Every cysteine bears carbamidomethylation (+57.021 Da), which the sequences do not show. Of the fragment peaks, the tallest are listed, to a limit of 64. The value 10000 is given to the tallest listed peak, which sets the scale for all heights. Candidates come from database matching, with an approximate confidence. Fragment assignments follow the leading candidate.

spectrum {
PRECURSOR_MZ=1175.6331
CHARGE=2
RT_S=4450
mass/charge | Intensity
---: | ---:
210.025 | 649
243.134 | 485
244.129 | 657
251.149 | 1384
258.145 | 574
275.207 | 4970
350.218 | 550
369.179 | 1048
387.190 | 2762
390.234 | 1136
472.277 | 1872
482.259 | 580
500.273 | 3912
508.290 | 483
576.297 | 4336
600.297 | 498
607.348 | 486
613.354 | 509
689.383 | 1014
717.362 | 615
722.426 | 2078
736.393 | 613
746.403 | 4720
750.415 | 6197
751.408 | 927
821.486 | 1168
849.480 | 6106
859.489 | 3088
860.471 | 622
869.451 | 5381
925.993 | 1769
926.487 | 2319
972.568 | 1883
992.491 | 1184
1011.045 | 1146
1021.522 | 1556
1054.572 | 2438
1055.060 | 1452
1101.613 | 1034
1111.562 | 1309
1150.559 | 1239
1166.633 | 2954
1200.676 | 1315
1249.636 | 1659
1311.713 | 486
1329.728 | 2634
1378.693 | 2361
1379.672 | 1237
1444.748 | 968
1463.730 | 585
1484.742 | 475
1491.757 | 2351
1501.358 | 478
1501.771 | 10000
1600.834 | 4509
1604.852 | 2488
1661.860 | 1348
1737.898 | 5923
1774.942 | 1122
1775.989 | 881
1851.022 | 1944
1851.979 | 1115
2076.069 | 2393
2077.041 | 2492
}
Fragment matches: 275.207 is y2, 390.234 is y3, 576.297 is y5, 689.383 is y6, 746.403 is y7, 859.489 is y8, 972.568 is y9, 1101.613 is y10, 1200.676 is y11, 1329.728 is y12, 1444.748 is y13, 1501.771 is y14, 1600.834 is y15, 1737.898 is y16, 869.451 is y16^2, 925.993 is y17^2, 1011.045 is y19^2, 1054.572 is y20^2, 243.134 is b2, 387.190 is b4, 500.273 is b5, 613.354 is b6, 750.415 is b7, 849.480 is b8, 1021.522 is b10, 1150.559 is b11, 1249.636 is b12, 1378.693 is b13, 1491.757 is b14, 1604.852 is b15, 1661.860 is b16, 1774.942 is b17, 2076.069 is b20, 1311.713 is y12-H2O, 1484.742 is y14-NH3, 369.179 is b4-H2O, 482.259 is b5-H2O, 472.277 is a5, 821.486 is a8, 1166.633 is parent-H2O^2, 244.129 is internal DK, 251.149 is internal IH, 258.145 is internal SGI, 350.218 is internal IHV, 926.487 is y17^2 isotope
Suggested sequence: IESGIIHVGDEVEILGLGEDKK
Conf.: near certain
Runners-up: none
Elemental formula: C103H172N26O36 | Calculated mass: 2349.2428 Da | Error: +3.8 ppm | Matched intensity: 85% | Backbone bonds with an ion: 18 of 21 | Precursor neutral mass: 2349.252 Da

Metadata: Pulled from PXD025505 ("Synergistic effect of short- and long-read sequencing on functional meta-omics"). Conditions of this sample: organism: human gut metagenome; material: feces; clinical group: healthy; extract: protein fraction from sequential DNA/RNA/protein extraction, in-gel tryptic digest. Proteins were proteolysed with trypsin. The instrument was Q Exactive HF.